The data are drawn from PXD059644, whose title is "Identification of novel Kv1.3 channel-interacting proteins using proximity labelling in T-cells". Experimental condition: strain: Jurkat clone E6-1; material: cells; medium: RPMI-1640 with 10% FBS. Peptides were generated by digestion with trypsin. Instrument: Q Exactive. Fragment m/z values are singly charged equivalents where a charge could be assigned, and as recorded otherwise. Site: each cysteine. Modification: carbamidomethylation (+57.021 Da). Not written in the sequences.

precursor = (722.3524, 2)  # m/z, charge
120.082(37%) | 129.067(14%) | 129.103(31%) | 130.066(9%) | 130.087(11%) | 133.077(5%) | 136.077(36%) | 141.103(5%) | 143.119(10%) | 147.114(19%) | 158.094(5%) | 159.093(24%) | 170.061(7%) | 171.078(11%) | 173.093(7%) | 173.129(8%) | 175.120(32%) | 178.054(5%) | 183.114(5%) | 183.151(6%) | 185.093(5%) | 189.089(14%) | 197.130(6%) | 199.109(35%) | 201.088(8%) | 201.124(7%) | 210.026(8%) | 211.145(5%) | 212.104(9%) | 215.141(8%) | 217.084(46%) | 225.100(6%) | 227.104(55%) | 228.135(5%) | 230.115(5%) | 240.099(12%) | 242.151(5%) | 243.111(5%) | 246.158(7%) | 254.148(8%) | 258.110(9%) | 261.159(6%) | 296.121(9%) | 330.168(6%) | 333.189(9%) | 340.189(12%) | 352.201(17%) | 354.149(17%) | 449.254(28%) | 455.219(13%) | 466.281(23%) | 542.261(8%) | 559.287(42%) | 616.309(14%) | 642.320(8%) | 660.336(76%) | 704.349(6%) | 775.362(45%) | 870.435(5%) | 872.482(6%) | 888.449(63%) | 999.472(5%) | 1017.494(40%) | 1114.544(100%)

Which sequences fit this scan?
{"TDLPELDTPESAR": 0.99}

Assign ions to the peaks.
1114.544 = y10+, 660.336 = y6+, 888.449 = y8+, 227.104 = int PE, 217.084 = b2+, 775.362 = y7+, 559.287 = y5+, 1017.494 = y9+, 199.109 = int TP, 175.120 = y1+, 189.089 = a2+, 455.219 = int DLPE, 340.189 = int LPE, 333.189 = y3+, 542.261 = y5-NH3+, 642.320 = y6-H2O+, 246.158 = y2+, 330.168 = b3+, 183.151 = int LP-CO, 999.472 = y9-H2O+, 158.094 = y1-NH3+, 211.145 = int LP, 870.435 = y8-H2O+

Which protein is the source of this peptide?
Protein transport protein Sec24A (SEC24A, O95486), residues 1022 to 1034.